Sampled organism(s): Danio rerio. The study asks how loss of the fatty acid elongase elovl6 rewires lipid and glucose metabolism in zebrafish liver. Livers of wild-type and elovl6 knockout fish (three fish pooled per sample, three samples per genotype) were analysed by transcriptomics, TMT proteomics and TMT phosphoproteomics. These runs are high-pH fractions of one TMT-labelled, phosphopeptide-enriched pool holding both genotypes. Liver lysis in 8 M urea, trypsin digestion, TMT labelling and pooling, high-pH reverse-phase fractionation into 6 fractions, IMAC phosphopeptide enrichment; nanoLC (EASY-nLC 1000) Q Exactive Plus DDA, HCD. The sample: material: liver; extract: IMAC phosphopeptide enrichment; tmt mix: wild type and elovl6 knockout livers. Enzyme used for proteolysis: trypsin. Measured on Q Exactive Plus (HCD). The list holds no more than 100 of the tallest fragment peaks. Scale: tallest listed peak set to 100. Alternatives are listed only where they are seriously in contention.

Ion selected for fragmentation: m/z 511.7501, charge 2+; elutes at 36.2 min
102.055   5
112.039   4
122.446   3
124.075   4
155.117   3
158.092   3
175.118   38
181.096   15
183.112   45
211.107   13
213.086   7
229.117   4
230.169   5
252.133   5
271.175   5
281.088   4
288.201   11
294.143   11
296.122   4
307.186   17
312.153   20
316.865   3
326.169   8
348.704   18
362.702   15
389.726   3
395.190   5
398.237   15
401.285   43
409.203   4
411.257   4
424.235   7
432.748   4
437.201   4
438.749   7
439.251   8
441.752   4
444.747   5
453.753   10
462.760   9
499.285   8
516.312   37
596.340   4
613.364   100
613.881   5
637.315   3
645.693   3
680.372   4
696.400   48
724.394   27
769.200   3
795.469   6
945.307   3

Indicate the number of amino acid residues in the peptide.
8 residues in total.

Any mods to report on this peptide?
Yes. What should be reported: acetylation on the N-terminus and phosphorylation on T3.

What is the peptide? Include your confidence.
(ac)-SVT(ph)PDLIR (confident, 99%)

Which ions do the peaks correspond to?
102.055 -> a1, 158.092 -> y1-NH3, 175.118 -> y1, 211.107 -> b2-H2O, 213.086 -> internal PD, 229.117 -> b2, 271.175 -> y2-NH3, 281.088 -> internal VT(ph), 288.201 -> y2, 307.186 -> y5^2, 312.153 -> b3-H3PO4, 326.169 -> internal PDL, 348.704 -> y6-H3PO4^2, 398.237 -> y7-H3PO4^2, 401.285 -> y3, 409.203 -> b4-H3PO4, 439.251 -> internal PDLI, 462.760 -> prec-H3PO4^2, 499.285 -> y4-NH3, 516.312 -> y4, 596.340 -> y5-NH3, 613.364 -> y5, 637.315 -> b6-H3PO4, 696.400 -> y6-H3PO4, 795.469 -> y7-H3PO4

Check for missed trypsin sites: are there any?
None were missed.

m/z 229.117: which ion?
Assignment for m/z 229.117: b2, i.e. the first 2 residues (SV), charge 1+.